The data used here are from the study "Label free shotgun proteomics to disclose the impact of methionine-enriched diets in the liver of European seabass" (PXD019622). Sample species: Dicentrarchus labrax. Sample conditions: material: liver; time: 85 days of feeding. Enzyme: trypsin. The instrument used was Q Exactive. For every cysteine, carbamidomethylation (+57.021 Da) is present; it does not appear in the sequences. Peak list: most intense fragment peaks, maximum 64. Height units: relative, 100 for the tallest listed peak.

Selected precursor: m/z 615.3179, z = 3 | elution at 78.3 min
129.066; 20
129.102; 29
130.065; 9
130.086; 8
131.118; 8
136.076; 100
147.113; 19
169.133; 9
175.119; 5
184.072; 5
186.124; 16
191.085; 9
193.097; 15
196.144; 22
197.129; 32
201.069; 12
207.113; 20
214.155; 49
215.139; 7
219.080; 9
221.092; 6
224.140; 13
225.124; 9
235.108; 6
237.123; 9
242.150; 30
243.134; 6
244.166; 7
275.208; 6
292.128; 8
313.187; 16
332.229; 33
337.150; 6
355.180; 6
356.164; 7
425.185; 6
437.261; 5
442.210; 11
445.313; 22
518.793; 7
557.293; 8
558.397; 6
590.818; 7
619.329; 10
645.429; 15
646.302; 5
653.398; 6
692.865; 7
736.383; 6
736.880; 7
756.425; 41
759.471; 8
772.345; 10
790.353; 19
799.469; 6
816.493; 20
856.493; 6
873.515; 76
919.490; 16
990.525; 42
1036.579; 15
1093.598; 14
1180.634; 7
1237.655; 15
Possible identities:
#1 QIMSFGSGYGGNSLLGKK | 99%
Formula: C81H130N22O25S | Precursor error: +1.1 ppm | Protein: phosphoenolpyruvate carboxykinase (GTP) (pck2, A0A8C4DW15) | Position in protein: 257-274 | Protein's organism: Dicentrarchus labrax | Observed mass: 1842.932 Da
Fragment assignments:
129.102 y_1-H2O
130.086 y_1-NH3
136.076 immonium Y
147.113 y_1
186.124 int. GK
191.085 int. MS-CO
193.097 int. GY-CO
201.069 int. MS-H2O
207.113 int. SF-CO
214.155 a_2
219.080 int. MS
221.092 int. GY
224.140 b_2-H2O
225.124 b_2-NH3
235.108 int. SF
242.150 b_2
275.208 y_2
292.128 int. SFG
332.229 y_3
355.180 b_3-H2O
356.164 b_3-NH3
437.261 y_9++
442.210 b_4-H2O
445.313 y_4
518.793 y_10++
558.397 y_5
590.818 y_12++
619.329 y_13++
645.429 y_6
646.302 b_6-H2O
692.865 y_14++
736.383 y_15++
736.880 y_15++ M+1
759.471 y_7
790.353 b_8-H2O
799.469 y_8-NH3
816.493 y_8
856.493 y_9-NH3
873.515 y_9
1036.579 y_10
1093.598 y_11
1180.634 y_12
1237.655 y_13